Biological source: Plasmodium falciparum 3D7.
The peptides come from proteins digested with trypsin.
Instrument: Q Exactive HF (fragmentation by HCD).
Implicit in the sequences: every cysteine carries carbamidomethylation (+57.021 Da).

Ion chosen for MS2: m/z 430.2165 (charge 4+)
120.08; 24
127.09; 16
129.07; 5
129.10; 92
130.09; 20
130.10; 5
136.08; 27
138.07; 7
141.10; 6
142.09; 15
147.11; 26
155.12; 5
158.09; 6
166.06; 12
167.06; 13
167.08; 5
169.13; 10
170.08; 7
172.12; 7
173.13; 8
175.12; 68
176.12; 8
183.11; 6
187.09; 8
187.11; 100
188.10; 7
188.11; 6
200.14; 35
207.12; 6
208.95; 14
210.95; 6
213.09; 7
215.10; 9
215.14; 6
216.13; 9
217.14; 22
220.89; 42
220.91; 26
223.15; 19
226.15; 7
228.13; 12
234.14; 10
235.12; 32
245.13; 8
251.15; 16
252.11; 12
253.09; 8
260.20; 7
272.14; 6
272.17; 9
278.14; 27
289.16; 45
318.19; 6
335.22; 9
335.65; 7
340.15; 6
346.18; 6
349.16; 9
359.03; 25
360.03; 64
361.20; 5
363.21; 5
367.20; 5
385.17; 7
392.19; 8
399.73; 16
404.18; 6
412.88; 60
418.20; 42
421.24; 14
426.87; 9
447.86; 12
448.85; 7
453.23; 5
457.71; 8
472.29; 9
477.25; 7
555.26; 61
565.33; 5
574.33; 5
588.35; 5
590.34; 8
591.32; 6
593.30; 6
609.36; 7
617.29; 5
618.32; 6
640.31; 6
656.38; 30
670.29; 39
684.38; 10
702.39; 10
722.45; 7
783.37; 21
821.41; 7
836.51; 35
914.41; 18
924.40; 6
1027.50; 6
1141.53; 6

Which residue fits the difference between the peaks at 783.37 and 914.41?
Gap: 131.04 | Match: methionine (M) | Residue mass: 131.04

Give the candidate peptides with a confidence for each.
DVKPHNIMIDHENR
Match probability: 0.99

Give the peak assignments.
m/z 158.09: y1-NH3
m/z 175.12: y1
m/z 187.11: a2
m/z 215.10: b2
m/z 272.14: y2-NH3
m/z 278.14: y4^2
m/z 289.16: y2
m/z 335.65: y5^2
m/z 346.18: b6^2
m/z 349.16: PHN internal
m/z 363.21: KPH internal
m/z 392.19: y6^2
m/z 418.20: y3
m/z 426.87: y10^3
m/z 457.71: y7^2
m/z 555.26: y4
m/z 670.29: y5
m/z 783.37: y6
m/z 914.41: y7
m/z 1027.50: y8
m/z 1141.53: y9

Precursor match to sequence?
The calculated m/z equals 430.2164; accordingly, the error equals +0.2 ppm.

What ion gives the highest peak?
m/z 187.11 represents a2, namely the first 2 residues (DV), charge 1+, minus CO.